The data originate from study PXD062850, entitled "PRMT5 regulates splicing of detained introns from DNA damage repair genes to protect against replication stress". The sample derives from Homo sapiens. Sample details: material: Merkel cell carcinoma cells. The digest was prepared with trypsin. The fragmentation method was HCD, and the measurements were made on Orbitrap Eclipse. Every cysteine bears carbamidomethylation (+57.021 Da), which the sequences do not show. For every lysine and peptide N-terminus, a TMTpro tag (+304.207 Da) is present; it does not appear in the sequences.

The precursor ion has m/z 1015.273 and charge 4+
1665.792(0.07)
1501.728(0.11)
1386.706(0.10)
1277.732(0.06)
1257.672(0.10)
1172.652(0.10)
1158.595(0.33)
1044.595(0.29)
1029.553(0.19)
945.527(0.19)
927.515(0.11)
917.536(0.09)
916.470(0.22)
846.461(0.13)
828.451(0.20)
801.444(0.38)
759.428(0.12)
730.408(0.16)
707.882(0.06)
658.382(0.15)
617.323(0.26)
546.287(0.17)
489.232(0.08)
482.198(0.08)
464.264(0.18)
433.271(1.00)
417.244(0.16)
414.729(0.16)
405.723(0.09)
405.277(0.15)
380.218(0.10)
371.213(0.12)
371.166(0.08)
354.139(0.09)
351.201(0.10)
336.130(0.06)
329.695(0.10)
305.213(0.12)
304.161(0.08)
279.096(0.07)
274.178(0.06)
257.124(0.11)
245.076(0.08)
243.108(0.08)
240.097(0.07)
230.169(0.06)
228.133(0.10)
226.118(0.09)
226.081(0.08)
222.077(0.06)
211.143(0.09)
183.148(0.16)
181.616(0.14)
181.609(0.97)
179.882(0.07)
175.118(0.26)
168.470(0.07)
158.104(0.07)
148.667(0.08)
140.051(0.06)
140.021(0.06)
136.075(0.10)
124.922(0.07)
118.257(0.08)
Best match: QPQTSVVQNQQQISQQGPIYDEVELDALAEIER (confidence 99%)
Mods: only the fixed ones | Elemental formula: C168[13C]7H282N46[15N]2O62 | Matched intensity: 65% | Cleavages seen: 20 of 32 | Precursor neutral mass: 4057.063 Da | Residues whose order the peaks leave open: P2-Q3, N9-Y20
Assignments: 175.118 [y1], 304.161 [y2], 417.244 [y3], 546.287 [y4], 617.323 [y5], 730.408 [y6], 801.444 [y7], 916.470 [y8], 1029.553 [y9], 1158.595 [y10], 1257.672 [y11], 1386.706 [y12], 1501.728 [y13], 433.271 [b1], 658.382 [b3], 759.428 [b4], 846.461 [b5], 945.527 [b6], 1044.595 [b7], 1172.652 [b8], 828.451 [b5-H2O], 927.515 [b6-H2O], 405.277 [a1], 917.536 [a6], 183.148 [PI-CO internal], 211.143 [PI internal], 226.118 [PQ internal], 228.133 [VQ internal], 243.108 [QN internal], 245.076 [DE internal], 257.124 [QQ internal], 279.096 [YD internal], 371.166 [QNQ internal], 489.232 [PIYD internal], 136.075 [imm Y], 305.213 [whole tag]